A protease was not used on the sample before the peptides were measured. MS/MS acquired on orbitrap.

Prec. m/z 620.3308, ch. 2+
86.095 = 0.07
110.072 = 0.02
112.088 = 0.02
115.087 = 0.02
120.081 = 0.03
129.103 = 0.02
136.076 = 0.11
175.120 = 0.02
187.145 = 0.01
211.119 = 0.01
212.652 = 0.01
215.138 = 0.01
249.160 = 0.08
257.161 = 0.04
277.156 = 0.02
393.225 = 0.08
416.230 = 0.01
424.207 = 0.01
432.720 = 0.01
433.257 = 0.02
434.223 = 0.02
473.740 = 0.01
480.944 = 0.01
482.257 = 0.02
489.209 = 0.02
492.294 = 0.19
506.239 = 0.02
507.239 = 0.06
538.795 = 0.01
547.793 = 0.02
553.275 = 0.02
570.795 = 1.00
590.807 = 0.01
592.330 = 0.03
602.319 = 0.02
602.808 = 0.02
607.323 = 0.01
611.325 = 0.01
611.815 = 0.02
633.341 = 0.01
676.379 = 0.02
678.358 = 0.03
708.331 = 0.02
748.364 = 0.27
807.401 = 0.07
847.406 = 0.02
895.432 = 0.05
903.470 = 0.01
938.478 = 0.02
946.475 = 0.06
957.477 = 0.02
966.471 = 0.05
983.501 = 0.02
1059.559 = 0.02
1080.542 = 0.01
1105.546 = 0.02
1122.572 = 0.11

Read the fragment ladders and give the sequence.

With m/z 620.3308 and charge 2+, the precursor has a neutral mass of 1238.647 Da.

Start at 19.018 (water plus a proton) and follow the y series from the C-terminus:
y ion 492.294: +473.276 = unidentified residues
y ion 607.323: +115.029 = D
y ion 678.358: +71.035 = A
y ion 807.401: +129.043 = E
Last y ion to whole peptide (MH+): 432.25 = unidentified residues

Stepping through the b ions from the N-terminus, beginning from a proton (1.007):
b2 277.156: +276.149 = a gap that fits L/I + Y (order open)
b3 433.257: +156.101 = R
b5 633.341: +200.084 = a gap that fits A + E (order open)
b6 748.364: +115.023 = D
b7 895.432: +147.068 = F
b8 966.471: +71.039 = A
b9 1122.572: +156.101 = R
Last b ion to MH+ minus water: 99.07 = V

That gives [276.149 Da]READFARV; these steps do not settle the rest.

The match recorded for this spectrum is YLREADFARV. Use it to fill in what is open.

276.149 Da is YL, whose residues add up to 276.147.
The whole peptide comes to 1238.641 Da, against 1238.647 measured.

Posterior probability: 0.99
Peak assignments: 86.095 -> Imm-L/I | 112.088 -> Imm-R-17 | 120.081 -> Imm-F | 136.076 -> Imm-Y | 249.160 -> a2 | 257.161 -> y2-17 | 277.156 -> b2 | 416.230 -> b3-17 | 433.257 -> b3 | 473.740 -> y8-17(2+) | 482.257 -> y8(2+) | 492.294 -> y4 | 538.795 -> y9(2+) | 553.275 -> b9-17(2+) | 607.323 -> y5 | 611.325 -> precursor-18(2+) | 611.815 -> precursor-17(2+) | 633.341 -> b5 | 678.358 -> y6 | 748.364 -> b6 | 807.401 -> y7 | 895.432 -> b7 | 938.478 -> a8 | 946.475 -> y8-17 | 966.471 -> b8 | 1059.559 -> y9-17 | 1105.546 -> b9-17 | 1122.572 -> b9